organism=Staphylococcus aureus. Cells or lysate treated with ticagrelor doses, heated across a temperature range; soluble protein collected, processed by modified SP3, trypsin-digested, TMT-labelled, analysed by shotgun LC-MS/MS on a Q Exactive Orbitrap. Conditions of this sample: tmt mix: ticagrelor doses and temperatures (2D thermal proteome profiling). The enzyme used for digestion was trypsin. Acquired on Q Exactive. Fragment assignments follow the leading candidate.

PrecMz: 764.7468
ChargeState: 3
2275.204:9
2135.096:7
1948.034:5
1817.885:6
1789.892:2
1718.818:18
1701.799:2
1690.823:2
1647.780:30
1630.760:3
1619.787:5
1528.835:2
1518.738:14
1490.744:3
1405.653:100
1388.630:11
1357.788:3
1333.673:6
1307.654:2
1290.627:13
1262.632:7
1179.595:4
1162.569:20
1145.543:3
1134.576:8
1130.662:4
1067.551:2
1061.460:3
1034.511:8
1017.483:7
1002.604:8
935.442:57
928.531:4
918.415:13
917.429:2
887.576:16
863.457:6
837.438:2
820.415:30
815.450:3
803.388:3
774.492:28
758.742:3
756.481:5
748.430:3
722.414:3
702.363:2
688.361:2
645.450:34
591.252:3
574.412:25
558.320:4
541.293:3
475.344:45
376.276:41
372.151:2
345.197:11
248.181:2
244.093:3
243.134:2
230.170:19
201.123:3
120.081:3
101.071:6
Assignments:
- 376.276: y1 +K[+229.1629]
- 475.344: y2 +V
- 574.412: y3 +V
- 645.450: y4 +A
- 774.492: y5 +E
- 887.576: y6 +I
- 1002.604: y7 +D
- 1130.662: y8 +Q
- 1357.788: y10 +VQ
- 1948.034: y15
- 345.197: b1 +[+229.1629]-D
- 558.320: b3 +GR
- 820.415: b5 +FD
- 935.442: b6 +D
- 1034.511: b7 +V
- 1162.569: b8 +Q
- 1290.627: b9 +Q
- 1405.653: b10 +D
- 1518.738: b11 +I
- 1647.780: b12 +E
- 1718.818: b13 +A
- 1817.885: b14 +V
- 756.481: y5-H2O
- 541.293: b3-NH3
- 688.361: b4-NH3
- 803.388: b5-NH3
- 917.429: b6-H2O
- 918.415: b6-NH3
- 1017.483: b7-NH3
- 1145.543: b8-NH3
- 1388.630: b10-NH3
- 1630.760: b12-NH3
- 1701.799: b13-NH3
- 1134.576: a8
- 1262.632: a9
- 1490.744: a11
- 1619.787: a12
- 1690.823: a13
- 1789.892: a14
- 758.742: parent-H2O+++
- 243.134: internal-IE
- 244.093: internal-QD
- 372.151: internal-QQD
- 101.071: imm. Q
- 120.081: imm. F
- 230.170: tag ion
Assignment: [+229.1629]-DGRFDDVQQDIEAVVK[+229.1629]
Estimated probability: 99%
Elemental formula: C94[13C]8H164N24[15N]2O33; Theoretical neutral mass: 2291.2163 Da; Precursor mass error: +1.0 ppm; Cleavages seen: 13 of 15; Neutral mass: 2291.219 Da